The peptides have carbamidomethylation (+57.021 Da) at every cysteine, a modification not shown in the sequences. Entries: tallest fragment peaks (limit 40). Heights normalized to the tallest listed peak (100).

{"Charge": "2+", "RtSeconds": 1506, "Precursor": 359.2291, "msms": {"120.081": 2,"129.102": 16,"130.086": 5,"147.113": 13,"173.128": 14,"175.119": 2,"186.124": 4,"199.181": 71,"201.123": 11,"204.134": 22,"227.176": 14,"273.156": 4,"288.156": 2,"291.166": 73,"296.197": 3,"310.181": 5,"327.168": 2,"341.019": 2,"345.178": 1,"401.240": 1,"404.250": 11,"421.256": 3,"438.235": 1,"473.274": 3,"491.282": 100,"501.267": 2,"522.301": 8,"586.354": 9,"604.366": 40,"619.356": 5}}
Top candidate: LLSISGK
Assignment confidence: weak
Runners-up: LLSLSGK [weak]
Mass alone cannot separate the I and L versions.
Precursor neutral mass: 716.444 Da
Assigned peaks (top candidate): 147.113 -> y1 | 204.134 -> y2 | 291.166 -> y3 | 404.250 -> y4 | 491.282 -> y5 | 604.366 -> y6 | 227.176 -> b2 | 129.102 -> y1-H2O | 130.086 -> y1-NH3 | 186.124 -> y2-H2O | 273.156 -> y3-H2O | 473.274 -> y5-H2O | 586.354 -> y6-H2O | 296.197 -> b3-H2O | 199.181 -> a2 | 173.128 -> internal LS-CO | 201.123 -> internal LS | 288.156 -> internal SIS | 345.178 -> internal SISG | 401.240 -> internal LSIS

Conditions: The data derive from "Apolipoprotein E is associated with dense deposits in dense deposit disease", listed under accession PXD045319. The biological source of the sample is Homo sapiens. The peptides come from proteins digested with trypsin.